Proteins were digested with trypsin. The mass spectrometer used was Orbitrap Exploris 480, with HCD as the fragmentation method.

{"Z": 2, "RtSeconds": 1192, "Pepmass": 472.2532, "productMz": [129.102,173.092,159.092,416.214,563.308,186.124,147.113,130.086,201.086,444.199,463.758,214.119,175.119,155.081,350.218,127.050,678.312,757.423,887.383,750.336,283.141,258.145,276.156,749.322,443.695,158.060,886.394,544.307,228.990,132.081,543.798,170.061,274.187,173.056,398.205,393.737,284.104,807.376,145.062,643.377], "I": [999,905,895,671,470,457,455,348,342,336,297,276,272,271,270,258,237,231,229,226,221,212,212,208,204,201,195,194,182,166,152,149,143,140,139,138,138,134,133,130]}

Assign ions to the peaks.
[(129.102, "y1-H2O"), (130.086, "y1-NH3"), (147.113, "y1"), (159.092, "immonium W"), (284.104, "b2-NH3"), (398.205, "y4-H2O"), (416.214, "y4"), (544.307, "y5"), (643.377, "y6"), (757.423, "y7")]

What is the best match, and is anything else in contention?
WNVKPGDK, very strong

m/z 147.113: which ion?
The signal at m/z 147.113 is annotated y1: the last residue (K), charge 1+.